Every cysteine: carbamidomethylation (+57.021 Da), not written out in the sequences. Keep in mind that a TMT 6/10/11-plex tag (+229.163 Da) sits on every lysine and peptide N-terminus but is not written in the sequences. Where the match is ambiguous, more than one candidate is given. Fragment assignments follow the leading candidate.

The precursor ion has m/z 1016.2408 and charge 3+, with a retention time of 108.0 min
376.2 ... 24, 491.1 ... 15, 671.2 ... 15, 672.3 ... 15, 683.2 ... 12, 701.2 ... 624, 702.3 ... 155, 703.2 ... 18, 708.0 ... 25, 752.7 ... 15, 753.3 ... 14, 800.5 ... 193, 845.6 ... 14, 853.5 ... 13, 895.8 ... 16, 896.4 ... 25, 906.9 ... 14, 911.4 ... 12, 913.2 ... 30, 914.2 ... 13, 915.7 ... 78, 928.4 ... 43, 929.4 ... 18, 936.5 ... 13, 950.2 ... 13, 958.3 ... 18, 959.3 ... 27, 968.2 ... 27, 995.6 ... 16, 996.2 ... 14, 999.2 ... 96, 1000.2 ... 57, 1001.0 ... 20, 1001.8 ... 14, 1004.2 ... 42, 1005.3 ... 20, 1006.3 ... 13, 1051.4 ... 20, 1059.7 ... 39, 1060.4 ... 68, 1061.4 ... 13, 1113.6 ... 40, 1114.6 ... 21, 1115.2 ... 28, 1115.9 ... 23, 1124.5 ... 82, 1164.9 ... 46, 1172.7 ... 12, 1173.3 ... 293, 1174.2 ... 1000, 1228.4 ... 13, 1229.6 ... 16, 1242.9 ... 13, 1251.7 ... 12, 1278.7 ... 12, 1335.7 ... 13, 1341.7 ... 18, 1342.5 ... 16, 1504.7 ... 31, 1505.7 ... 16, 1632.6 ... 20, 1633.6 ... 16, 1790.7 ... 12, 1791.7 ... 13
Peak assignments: 376.2 = y1; 701.2 = y4; 928.4 = y6; 999.2 = y7; 708.0 = y12²⁺; 913.2 = b6; 1113.6 = b8; 1504.7 = b11; 1632.6 = b12; 968.2 = b16²⁺; 1060.4 = b18²⁺; 1173.3 = b20²⁺; 800.5 = y5 or b5; 1124.5 = y19²⁺ or b19²⁺; 702.3 = y4 13C; 914.2 = b6 13C; 929.4 = y6 13C; 1000.2 = y7 13C; 1114.6 = b8 13C; 1505.7 = b11 13C; 1633.6 = b12 13C
Putative peptide: LSLEQLSLDLYQGTGSLAQVPLDK (confident)
Modifications: only the fixed ones | Theoretical neutral mass: 3045.7004 Da | Mass error: +0.1 ppm | Intensity explained: 51% | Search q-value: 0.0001 | Species: Mus musculus | Order not fixed by the main ion series: L1-L6, S7-L8, D9-Y11, G13-S16, Q19-V20, P21-D23

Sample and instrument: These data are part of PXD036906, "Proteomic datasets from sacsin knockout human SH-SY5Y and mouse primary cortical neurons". The specimen is from Mus musculus. Cleavage enzyme: trypsin. Fragment ions were generated by CID. Fragment m/z values are accurate only to about 0.5.